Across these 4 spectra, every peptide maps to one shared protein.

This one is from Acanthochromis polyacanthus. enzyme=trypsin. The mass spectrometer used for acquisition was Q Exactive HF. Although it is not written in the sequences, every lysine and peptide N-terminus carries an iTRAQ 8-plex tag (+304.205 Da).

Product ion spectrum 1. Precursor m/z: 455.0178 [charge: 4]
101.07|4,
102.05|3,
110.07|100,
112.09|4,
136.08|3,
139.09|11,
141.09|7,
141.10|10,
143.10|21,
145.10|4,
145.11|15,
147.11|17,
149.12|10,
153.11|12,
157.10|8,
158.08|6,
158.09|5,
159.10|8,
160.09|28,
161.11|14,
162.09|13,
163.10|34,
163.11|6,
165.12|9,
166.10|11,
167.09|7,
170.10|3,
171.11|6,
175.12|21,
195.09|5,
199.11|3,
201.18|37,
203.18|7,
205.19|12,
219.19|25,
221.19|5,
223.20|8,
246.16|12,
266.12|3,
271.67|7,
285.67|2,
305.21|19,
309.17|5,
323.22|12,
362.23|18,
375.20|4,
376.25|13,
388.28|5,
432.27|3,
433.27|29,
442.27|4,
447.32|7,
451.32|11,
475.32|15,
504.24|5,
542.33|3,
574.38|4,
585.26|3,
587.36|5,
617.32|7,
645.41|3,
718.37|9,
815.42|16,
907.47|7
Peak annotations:
| m/z | ion |
|---|---|
| 102.05 | immonium E |
| 110.07 | immonium H |
| 112.09 | immonium R-NH3 |
| 158.09 | y1-NH3 |
| 175.12 | y1 |
| 246.16 | y2 |
| 285.67 | b3(2+) |
| 305.21 | cleaved tag |
| 309.17 | y5(2+) |
| 375.20 | y3 |
| 376.25 | b1 |
| 433.27 | b2 |
| 504.24 | y4 |
| 542.33 | a3 |
| 617.32 | y5 |
| 718.37 | y6 |
| 815.42 | y7 |
Rank 1: AGHKPTLEEAR 99%

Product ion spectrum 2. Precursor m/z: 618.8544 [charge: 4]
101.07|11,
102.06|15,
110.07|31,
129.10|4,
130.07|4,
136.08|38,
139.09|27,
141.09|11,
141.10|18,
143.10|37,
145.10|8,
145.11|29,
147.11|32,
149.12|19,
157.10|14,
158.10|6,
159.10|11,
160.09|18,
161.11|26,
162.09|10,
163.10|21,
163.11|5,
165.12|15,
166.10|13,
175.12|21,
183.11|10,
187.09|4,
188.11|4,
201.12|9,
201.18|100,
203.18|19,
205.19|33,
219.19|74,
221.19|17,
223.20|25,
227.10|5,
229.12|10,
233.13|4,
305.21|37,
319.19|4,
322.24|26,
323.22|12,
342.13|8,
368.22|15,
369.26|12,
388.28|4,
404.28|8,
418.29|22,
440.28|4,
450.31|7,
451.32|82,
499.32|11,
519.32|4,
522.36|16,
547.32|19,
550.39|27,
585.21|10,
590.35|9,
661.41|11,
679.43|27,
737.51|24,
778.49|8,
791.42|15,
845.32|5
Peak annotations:
| m/z | ion |
|---|---|
| 102.06 | immonium E |
| 136.08 | immonium Y |
| 305.21 | cleaved tag |
| 342.13 | internal PED |
| 369.26 | b1(2+) |
| 451.32 | y1 |
| 499.32 | b3(2+) |
| 550.39 | y2 |
| 585.21 | internal PEDEN |
| 661.41 | y3-H2O |
| 679.43 | y3 |
| 737.51 | b1 |
| 778.49 | y4 |
| 791.42 | b8(2+) |
Rank 1: KPYPEDENLVEVK 99%

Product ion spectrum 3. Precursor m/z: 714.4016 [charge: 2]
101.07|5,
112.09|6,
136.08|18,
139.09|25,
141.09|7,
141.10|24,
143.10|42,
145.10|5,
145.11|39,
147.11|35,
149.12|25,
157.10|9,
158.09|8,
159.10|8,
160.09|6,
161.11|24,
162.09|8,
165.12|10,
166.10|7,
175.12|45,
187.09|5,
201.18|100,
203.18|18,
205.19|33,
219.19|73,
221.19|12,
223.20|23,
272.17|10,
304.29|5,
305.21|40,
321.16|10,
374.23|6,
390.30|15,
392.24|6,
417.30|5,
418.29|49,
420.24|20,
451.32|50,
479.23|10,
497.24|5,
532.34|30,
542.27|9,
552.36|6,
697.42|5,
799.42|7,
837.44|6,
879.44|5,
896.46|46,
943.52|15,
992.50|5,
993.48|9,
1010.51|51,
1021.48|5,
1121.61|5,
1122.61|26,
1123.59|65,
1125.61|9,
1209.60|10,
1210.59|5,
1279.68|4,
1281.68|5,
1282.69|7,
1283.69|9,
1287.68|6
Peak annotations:
| m/z | ion |
|---|---|
| 112.09 | immonium R-NH3 |
| 136.08 | immonium Y |
| 158.09 | y1-NH3 |
| 175.12 | y1 |
| 305.21 | cleaved tag |
| 321.16 | y2-NH3 |
| 390.30 | a1 |
| 418.29 | b1 |
| 497.24 | y9-NH3(2+) |
| 532.34 | b2 |
| 542.27 | y4 |
| 799.42 | y7 |
| 879.44 | y8-NH3 |
| 896.46 | y8 |
| 992.50 | y9-H2O |
| 993.48 | y9-NH3 |
| 1010.51 | y9 |
Rank 1: INPGTVGFYR 99%

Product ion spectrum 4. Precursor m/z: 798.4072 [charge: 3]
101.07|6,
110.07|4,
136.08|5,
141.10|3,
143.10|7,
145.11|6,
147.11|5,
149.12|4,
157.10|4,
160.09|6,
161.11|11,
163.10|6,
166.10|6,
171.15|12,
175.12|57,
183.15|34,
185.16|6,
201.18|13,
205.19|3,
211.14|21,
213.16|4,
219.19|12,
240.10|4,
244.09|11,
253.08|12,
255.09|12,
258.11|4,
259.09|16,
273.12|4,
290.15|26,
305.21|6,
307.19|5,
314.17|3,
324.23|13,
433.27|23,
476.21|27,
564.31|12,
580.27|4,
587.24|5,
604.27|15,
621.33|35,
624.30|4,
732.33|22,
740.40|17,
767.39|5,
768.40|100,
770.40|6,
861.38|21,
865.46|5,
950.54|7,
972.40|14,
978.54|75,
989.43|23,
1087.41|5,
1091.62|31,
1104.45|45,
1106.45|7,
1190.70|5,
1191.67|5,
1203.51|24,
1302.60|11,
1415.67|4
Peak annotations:
| m/z | ion |
|---|---|
| 101.07 | immonium Q |
| 175.12 | y1 |
| 183.15 | internal PI-CO |
| 185.16 | internal IV-CO |
| 211.14 | internal PI |
| 213.16 | internal IV |
| 240.10 | internal QE-H2O |
| 244.09 | internal DQ |
| 258.11 | internal QE |
| 273.12 | y2-NH3 |
| 290.15 | y2 |
| 305.21 | cleaved tag |
| 314.17 | internal VVD |
| 324.23 | internal PII |
| 433.27 | b1 |
| 476.21 | y4 |
| 564.31 | b2 |
| 587.24 | y5-NH3 |
| 604.27 | y5 |
| 621.33 | b3 |
| 732.33 | y6 |
| 768.40 | b4 |
| 861.38 | y7 |
| 865.46 | b5 |
| 950.54 | a6 |
| 972.40 | y8-NH3 |
| 978.54 | b6 |
| 989.43 | y8 |
| 1091.62 | b7 |
| 1104.45 | y9 |
| 1190.70 | b8 |
| 1203.51 | y10 |
| 1302.60 | y11 |
| 1415.67 | y12 |
Rank 1: QMGFPIIVVDQEQQGEDR 99%

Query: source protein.
Aminopeptidase (A0A3Q1G8D2).

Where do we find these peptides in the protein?
KPYPEDENLVEVK (238-250), QMGFPIIVVDQEQQGEDR (516-533), INPGTVGFYR (597-606), AGHKPTLEEAR (732-742).

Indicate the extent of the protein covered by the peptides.
52 of 933 residues; coverage 6%.